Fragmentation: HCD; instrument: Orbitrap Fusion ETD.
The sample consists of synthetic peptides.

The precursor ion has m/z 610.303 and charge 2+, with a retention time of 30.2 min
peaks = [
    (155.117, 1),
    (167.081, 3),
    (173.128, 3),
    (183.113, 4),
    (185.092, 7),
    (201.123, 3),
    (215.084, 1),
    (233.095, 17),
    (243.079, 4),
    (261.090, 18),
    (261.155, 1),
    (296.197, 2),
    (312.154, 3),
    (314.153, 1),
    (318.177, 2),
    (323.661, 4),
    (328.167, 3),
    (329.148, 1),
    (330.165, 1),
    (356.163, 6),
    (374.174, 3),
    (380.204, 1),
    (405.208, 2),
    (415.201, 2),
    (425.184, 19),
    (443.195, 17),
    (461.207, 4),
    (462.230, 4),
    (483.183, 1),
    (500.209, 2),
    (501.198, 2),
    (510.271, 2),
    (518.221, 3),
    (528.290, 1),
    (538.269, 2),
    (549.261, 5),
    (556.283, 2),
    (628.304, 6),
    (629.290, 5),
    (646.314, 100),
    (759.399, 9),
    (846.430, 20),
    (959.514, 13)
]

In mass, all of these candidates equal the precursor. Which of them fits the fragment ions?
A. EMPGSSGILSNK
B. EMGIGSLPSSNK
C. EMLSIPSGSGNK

Best fit: C

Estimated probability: 99%
Marked peaks: [(646.31, "y7"), (846.43, "y9"), (261.09, "b2"), (443.20, "b4-H2O"), (233.10, "a2"), (959.51, "y10"), (759.40, "y8"), (185.09, "internal-PS"), (356.16, "b3-H2O"), (628.30, "y7-H2O"), (629.29, "y7-NH3"), (549.26, "y6"), (183.11, "internal-LS-H2O"), (243.08, "b2-H2O"), (462.23, "y5"), (323.66, "y7^2+"), (461.21, "b4"), (374.17, "b3"), (167.08, "internal-PS-H2O"), (201.12, "internal-LS"), (173.13, "internal-LS-CO"), (500.21, "internal-PSGSGN"), (556.28, "b5-H2O"), (318.18, "y3"), (405.21, "y4"), (261.16, "y2"), (380.20, "y8^2+"), (329.15, "internal-PSGS")]